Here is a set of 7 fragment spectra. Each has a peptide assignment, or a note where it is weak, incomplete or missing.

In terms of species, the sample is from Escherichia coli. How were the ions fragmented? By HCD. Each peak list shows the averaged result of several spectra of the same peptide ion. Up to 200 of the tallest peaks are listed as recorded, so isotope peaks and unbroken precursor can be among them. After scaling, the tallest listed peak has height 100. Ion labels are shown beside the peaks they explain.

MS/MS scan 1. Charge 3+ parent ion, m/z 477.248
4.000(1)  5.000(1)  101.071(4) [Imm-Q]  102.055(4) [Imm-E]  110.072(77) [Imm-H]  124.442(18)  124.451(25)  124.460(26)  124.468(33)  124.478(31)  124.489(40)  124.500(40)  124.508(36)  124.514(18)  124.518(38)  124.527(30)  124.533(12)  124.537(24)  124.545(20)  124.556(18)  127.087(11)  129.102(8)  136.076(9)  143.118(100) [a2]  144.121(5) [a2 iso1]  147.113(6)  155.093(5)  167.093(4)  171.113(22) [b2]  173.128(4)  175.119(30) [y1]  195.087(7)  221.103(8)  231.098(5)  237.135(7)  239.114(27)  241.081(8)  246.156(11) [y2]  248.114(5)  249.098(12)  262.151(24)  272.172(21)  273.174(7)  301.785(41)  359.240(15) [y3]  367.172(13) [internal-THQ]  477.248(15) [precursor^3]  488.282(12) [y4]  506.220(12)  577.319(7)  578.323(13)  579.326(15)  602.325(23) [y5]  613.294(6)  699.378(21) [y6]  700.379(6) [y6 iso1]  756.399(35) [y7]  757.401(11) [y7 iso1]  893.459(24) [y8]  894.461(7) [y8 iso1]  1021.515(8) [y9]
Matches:
1. GLTHQHGPNELAR - 0.99
Share of listed intensity explained: 39%
Taxon: Escherichia coli
Residues whose order the peaks leave open: G1-L2, T3-H4

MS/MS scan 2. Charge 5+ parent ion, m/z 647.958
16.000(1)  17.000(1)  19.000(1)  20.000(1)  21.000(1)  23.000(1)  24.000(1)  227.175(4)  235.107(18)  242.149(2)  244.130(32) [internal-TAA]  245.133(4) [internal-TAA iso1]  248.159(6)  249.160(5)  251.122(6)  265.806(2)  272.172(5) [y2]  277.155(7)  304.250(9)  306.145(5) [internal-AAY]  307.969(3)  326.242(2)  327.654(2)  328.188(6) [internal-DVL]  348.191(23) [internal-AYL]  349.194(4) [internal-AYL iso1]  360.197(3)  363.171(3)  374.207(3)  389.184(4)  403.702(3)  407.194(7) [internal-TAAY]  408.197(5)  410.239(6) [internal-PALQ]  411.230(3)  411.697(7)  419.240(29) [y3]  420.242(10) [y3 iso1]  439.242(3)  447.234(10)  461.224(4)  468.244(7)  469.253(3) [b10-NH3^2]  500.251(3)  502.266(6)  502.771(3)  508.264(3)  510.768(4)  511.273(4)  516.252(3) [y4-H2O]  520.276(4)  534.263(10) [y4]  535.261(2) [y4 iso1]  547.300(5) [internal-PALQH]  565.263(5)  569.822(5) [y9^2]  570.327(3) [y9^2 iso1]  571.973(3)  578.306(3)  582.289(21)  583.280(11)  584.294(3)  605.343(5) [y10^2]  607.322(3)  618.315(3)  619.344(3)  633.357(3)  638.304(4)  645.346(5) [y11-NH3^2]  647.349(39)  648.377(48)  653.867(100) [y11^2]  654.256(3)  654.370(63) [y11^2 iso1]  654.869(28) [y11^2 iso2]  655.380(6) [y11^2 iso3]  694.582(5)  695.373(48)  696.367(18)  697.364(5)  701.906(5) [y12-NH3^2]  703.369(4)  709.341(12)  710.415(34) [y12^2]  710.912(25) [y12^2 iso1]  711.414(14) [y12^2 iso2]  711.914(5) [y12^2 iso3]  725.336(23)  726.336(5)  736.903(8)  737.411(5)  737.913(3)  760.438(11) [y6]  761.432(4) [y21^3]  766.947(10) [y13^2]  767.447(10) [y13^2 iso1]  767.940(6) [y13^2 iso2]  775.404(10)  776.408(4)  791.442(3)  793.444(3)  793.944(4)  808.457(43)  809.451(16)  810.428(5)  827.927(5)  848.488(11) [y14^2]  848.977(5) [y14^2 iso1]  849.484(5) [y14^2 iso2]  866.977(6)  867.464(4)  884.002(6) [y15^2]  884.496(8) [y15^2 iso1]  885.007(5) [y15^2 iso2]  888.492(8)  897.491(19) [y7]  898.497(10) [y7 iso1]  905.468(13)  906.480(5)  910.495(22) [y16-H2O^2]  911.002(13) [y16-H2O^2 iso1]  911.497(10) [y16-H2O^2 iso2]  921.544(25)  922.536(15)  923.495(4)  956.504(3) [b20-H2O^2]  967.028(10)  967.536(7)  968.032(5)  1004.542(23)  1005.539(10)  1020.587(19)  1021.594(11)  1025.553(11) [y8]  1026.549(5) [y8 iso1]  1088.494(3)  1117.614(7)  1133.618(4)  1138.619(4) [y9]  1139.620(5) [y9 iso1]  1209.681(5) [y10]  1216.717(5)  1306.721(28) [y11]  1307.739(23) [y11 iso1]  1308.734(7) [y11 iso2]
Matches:
1. GRDVLGSAPTGTGKTAAYLLPALQHLLDFPR - 0.90
Share of listed intensity explained: 49%
Taxon: Escherichia coli
Residues whose order the peaks leave open: G1-T10, G11-A16, P30-R31

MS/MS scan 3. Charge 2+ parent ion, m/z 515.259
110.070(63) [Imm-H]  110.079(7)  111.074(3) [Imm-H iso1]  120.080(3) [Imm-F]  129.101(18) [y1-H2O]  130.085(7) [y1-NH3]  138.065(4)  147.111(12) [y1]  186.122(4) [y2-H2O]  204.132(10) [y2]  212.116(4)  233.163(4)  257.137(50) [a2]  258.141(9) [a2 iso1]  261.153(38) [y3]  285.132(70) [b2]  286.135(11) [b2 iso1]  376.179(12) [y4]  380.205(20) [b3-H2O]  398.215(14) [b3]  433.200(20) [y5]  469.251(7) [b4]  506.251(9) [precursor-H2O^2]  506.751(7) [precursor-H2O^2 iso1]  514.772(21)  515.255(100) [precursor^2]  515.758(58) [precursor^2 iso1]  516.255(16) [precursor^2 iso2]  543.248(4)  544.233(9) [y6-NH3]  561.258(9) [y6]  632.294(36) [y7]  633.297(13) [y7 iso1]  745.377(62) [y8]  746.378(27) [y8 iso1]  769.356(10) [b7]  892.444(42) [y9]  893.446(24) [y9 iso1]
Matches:
1. HFIAQGN[Deamidated]GGK - 0.99
Share of listed intensity explained: 95%
Taxon: Escherichia coli
Residues whose order the peaks leave open: none

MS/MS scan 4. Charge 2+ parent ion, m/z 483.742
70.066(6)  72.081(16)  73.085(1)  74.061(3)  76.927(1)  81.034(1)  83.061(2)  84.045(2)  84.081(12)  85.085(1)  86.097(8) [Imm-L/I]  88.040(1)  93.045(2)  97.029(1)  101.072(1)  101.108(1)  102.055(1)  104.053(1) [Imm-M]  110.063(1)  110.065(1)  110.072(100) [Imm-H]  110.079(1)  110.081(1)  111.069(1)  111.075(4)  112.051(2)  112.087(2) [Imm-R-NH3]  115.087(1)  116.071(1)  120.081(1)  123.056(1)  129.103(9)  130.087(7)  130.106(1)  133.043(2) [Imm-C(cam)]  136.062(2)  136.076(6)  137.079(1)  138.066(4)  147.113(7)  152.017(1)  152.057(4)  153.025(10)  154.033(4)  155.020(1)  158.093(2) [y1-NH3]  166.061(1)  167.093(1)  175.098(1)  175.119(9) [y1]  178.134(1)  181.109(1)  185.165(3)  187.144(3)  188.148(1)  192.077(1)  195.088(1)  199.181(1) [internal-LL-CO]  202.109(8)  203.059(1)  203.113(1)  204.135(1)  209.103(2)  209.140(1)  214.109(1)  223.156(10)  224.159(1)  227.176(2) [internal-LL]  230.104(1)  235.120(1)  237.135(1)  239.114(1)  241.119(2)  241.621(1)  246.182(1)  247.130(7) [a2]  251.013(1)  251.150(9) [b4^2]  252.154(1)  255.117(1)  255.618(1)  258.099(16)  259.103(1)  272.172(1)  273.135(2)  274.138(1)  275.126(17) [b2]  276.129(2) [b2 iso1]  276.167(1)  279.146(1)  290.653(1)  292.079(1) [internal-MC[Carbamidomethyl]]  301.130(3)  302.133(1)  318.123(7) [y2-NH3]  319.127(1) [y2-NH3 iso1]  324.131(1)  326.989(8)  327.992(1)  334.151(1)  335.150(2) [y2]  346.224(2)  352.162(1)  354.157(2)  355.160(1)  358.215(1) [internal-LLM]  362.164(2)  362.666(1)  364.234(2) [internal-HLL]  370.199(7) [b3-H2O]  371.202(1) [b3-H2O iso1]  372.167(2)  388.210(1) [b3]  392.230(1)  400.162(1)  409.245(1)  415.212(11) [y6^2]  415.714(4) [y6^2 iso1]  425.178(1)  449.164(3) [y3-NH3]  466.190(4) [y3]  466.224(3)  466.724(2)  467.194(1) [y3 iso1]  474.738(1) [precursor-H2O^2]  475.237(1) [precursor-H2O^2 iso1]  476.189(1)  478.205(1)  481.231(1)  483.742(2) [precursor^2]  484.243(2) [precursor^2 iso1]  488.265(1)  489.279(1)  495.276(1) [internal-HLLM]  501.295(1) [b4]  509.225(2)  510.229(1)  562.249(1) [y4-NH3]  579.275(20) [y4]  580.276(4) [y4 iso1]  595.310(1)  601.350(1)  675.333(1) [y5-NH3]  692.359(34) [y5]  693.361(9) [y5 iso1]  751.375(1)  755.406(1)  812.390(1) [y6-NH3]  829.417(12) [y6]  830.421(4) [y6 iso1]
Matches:
1. HHLLMC[Carbamidomethyl]R - 0.99
Share of listed intensity explained: 57%
Taxon: Escherichia coli
Residues whose order the peaks leave open: none

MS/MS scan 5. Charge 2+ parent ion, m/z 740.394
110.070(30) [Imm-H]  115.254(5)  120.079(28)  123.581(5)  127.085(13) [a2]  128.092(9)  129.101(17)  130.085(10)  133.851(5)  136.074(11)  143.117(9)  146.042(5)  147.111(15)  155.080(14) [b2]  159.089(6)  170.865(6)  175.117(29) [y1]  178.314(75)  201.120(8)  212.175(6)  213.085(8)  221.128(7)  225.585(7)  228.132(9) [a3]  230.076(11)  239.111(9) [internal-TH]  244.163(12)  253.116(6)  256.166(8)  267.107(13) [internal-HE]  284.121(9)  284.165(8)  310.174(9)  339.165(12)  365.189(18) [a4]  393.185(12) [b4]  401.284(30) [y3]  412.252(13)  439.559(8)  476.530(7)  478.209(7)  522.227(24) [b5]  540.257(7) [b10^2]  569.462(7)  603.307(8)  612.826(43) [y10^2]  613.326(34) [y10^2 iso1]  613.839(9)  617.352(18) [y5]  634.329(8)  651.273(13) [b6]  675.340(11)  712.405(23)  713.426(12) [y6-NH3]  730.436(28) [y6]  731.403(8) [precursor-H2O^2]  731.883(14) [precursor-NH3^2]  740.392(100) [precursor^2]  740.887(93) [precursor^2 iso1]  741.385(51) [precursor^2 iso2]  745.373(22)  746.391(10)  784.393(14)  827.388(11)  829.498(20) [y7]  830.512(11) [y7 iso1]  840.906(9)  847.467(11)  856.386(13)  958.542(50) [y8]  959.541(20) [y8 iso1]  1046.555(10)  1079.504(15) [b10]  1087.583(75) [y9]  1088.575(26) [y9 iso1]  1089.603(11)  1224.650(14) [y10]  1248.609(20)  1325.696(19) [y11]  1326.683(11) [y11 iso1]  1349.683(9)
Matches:
1. GPTHEEVITDLIR - 0.99
Share of listed intensity explained: 61%
Taxon: Escherichia coli
Residues whose order the peaks leave open: G1-P2, T9-D10

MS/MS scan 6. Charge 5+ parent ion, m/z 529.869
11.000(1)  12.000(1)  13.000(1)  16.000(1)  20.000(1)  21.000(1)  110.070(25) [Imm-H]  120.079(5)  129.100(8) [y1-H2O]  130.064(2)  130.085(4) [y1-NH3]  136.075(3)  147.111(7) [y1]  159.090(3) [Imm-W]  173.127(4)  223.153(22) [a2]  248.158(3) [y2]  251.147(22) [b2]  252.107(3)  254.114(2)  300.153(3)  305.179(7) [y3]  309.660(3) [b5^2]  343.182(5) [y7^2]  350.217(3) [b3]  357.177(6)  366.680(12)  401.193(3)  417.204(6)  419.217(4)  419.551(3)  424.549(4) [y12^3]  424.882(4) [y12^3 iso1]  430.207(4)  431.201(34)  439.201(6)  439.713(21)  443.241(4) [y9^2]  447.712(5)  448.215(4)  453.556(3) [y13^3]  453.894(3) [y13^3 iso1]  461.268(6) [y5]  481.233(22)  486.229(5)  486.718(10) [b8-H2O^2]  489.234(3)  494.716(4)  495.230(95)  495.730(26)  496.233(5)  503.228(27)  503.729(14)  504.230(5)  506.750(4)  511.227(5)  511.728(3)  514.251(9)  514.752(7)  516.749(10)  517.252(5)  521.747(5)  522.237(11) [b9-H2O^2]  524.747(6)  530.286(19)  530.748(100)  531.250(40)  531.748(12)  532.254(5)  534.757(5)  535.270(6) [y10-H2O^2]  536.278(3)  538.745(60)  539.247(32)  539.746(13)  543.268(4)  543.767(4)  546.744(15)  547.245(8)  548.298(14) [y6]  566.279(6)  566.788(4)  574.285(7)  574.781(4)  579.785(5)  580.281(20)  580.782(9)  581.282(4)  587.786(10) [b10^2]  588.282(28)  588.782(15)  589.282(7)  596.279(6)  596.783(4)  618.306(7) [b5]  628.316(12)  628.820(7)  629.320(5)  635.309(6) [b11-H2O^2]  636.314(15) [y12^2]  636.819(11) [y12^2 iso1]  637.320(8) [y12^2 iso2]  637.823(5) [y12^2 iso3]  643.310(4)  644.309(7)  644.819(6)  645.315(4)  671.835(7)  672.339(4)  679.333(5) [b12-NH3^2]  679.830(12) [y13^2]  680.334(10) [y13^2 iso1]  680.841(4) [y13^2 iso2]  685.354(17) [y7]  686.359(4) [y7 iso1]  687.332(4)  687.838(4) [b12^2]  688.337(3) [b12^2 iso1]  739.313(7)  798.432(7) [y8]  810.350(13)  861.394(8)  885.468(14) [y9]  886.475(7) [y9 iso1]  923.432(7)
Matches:
1. HIVMHN[Deamidated]EQALISPSW[Oxidation]SIHSGVGTK - 0.70
2. HIVM[Oxidation]HN[Deamidated]EQALISPSWSIHSGVGTK - 0.25

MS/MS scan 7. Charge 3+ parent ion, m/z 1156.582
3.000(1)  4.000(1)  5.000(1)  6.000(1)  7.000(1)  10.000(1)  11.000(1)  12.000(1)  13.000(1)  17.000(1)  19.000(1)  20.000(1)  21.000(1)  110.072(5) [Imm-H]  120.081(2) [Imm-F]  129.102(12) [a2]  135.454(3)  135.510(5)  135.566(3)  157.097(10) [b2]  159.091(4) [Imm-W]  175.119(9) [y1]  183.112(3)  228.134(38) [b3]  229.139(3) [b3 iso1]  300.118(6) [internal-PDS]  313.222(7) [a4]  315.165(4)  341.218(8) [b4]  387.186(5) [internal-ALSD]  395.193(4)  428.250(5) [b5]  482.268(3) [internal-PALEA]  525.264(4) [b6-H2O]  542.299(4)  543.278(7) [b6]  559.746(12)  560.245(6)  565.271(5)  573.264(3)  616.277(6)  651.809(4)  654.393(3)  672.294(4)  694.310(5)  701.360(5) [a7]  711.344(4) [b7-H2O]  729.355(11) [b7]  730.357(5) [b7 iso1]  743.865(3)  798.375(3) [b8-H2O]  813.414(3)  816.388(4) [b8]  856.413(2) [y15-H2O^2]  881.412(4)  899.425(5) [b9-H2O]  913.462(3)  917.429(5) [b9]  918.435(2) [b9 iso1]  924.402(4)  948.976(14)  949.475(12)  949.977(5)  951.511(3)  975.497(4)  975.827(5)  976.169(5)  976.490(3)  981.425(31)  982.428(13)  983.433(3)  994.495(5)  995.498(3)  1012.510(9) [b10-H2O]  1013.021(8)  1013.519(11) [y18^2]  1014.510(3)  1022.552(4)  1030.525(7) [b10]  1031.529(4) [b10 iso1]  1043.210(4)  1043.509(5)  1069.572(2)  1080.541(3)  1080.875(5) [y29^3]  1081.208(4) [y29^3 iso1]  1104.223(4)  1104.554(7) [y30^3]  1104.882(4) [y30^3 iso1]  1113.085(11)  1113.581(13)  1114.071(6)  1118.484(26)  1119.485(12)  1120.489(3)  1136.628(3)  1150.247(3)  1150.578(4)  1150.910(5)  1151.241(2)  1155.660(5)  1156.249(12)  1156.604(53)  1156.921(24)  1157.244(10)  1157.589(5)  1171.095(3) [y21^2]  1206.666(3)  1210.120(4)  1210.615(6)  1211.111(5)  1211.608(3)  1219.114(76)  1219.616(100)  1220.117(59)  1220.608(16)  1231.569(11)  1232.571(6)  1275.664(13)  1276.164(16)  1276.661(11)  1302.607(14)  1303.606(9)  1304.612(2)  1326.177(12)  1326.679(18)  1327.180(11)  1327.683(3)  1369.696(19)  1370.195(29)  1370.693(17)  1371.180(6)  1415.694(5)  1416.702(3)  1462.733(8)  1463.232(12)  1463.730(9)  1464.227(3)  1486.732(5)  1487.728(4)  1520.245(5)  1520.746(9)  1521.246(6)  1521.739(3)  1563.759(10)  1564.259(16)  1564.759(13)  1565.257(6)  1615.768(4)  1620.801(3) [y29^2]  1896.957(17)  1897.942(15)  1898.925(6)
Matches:
1. GVALSDWSTLPDSLKPALEAIALHGTEEN[Deamidated]FER - 0.90
Share of listed intensity explained: 18%
Taxon: Escherichia coli
Residues whose order the peaks leave open: G1-V2, D12-L14, K15-E31